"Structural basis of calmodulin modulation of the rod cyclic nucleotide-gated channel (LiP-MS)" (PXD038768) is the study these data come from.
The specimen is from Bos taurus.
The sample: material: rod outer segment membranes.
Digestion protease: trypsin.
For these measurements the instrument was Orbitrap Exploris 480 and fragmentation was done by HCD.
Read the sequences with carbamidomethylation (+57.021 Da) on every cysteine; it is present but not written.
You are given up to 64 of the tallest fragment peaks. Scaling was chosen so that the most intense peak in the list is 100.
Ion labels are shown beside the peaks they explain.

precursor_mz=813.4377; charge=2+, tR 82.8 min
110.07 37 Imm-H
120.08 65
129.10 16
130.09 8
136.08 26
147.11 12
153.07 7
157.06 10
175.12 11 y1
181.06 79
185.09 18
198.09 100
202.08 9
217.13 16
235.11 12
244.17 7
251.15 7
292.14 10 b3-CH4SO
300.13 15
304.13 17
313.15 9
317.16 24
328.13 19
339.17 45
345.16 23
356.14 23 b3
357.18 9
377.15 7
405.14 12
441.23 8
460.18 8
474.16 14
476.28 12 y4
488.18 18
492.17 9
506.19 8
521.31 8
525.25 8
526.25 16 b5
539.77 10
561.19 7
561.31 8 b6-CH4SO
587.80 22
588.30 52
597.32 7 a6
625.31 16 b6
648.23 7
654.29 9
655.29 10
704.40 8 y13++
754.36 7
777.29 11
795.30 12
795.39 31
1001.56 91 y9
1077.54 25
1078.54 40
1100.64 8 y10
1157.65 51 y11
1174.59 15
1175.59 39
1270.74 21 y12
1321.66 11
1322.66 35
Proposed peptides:
* M(+15.99)AHLGVPIVTDSTLR, secure, 99%
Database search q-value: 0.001 | Observed mass: 1624.861 Da | Termini: one end was not made by the enzyme | Order not fixed by the main ion series: M1-A2, P7-D11, S12-L14